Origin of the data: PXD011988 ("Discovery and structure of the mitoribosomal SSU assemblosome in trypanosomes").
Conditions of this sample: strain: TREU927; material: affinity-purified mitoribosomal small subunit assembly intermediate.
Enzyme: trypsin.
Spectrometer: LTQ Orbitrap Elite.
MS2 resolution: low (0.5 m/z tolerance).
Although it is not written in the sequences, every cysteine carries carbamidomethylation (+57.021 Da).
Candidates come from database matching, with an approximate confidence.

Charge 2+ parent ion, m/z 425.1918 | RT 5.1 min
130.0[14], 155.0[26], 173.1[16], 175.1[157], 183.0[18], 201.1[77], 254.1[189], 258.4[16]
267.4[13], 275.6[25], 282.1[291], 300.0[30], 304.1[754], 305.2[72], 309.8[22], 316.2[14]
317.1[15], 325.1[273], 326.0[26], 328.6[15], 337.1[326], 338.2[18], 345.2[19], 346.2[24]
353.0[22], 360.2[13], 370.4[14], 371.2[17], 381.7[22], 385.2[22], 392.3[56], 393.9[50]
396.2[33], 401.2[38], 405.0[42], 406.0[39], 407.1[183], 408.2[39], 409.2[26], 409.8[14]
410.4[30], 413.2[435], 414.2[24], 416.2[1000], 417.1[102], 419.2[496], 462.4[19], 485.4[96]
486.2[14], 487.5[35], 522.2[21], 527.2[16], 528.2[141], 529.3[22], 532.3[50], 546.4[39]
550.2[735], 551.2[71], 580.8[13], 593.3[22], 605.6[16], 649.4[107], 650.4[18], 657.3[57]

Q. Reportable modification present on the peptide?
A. Negative.

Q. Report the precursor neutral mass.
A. 848.369 Da = 2 × (m/z − 1.00728).

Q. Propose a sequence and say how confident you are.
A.
  EAVMDER, confident, 99%

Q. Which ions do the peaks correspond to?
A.
- y1, 175.1
- b2, 201.1
- y4++, 275.6
- b3-H2O, 282.1
- b3, 300.0
- y2, 304.1
- y5++, 325.1
- y3-H2O, 401.2
- b4-H2O, 413.2
- b4-H2O M+1, 414.2
- precursor-H2O++, 416.2
- y3, 419.2
- b5-H2O, 528.2
- b5-H2O M+1, 529.3
- y4-H2O, 532.3
- b5, 546.4
- y4, 550.2
- y4 M+1, 551.2
- y5, 649.4
- y5 M+1, 650.4
- b6-H2O, 657.3